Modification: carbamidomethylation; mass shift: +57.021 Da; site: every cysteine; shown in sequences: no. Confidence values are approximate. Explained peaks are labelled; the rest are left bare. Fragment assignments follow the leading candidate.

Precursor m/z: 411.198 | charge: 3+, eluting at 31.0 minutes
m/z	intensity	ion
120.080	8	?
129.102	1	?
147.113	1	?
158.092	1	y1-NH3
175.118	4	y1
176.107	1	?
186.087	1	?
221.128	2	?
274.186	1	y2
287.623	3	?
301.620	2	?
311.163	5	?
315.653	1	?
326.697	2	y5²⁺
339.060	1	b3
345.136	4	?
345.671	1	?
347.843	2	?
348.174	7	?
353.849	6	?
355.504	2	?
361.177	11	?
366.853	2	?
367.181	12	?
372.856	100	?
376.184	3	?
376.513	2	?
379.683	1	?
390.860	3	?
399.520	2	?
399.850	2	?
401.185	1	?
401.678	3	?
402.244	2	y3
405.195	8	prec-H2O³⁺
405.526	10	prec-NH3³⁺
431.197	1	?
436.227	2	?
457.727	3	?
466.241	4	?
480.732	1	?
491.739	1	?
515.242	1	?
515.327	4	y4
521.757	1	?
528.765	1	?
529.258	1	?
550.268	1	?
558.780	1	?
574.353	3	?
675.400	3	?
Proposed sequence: DGQLQHIQVR + a calcium ion in place of two protons (+37.947 Da) (site open) (low, 40%)

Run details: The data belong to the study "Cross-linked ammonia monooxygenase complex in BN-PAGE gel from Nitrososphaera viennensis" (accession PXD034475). Organism of origin: Nitrososphaera viennensis EN76. Proteolysis was carried out with trypsin. Note that the data were acquired on Q Exactive HF with HCD fragmentation.